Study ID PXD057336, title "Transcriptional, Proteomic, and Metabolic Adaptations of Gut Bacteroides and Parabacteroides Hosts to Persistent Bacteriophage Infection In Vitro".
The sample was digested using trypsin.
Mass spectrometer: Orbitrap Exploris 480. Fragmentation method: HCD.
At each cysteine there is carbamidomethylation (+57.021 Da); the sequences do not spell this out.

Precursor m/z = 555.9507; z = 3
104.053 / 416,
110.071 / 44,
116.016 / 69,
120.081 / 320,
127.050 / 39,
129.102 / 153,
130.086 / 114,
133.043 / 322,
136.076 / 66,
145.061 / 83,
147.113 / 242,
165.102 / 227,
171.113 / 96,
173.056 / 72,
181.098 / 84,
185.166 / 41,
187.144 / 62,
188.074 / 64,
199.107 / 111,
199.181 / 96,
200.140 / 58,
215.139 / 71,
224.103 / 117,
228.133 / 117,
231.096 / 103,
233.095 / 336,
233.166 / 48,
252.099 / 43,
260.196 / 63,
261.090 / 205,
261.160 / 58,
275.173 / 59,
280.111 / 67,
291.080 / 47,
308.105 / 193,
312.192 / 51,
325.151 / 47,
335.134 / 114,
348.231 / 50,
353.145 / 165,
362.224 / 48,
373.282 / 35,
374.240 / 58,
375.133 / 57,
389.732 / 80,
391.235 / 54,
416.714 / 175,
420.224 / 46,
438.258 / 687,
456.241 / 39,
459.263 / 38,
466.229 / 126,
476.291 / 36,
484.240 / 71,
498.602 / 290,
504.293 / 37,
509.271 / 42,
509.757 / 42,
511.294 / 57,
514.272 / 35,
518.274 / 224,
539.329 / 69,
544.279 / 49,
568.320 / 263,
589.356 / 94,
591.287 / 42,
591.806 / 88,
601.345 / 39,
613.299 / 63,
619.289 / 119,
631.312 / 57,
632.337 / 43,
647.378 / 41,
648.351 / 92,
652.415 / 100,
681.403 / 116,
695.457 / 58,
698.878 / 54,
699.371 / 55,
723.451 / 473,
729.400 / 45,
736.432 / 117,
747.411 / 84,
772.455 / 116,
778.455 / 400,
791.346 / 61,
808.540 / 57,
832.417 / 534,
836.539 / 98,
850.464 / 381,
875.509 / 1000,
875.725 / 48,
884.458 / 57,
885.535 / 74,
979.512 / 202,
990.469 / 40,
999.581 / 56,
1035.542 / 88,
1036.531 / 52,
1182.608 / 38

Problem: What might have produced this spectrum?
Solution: N(deam)GPTLFCPPIGHVQK
Confidence: 99%
Lower-ranked matches: none found

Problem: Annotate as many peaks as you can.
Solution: 110.071 Imm-H, 120.081 Imm-F, 129.102 y1-H2O, 130.086 y1-NH3, 133.043 Imm-C(cam), 145.061 a2, 147.113 y1, 173.056 b2, 252.099 b3-H2O, 275.173 y2, 312.192 internal-PTL, 353.145 b4-H2O, 374.240 y3, 389.732 y7^2, 438.258 y8^2, 459.263 internal-PTLF, 466.229 b5-H2O, 484.240 b5, 498.602 y13^3, 504.293 internal-PIGHV, 509.757 y9-NH3^2, 511.294 y4, 518.274 y9^2, 568.320 y5, 591.806 y10^2, 601.345 internal-PPIGHV, 613.299 b6-H2O, 619.289 internal-PTLFC, 631.312 b6, 648.351 y11^2, 681.403 y6, 698.878 y12^2, 778.455 y7, 791.346 b7, 875.509 y8, 1035.542 y9, 1182.608 y10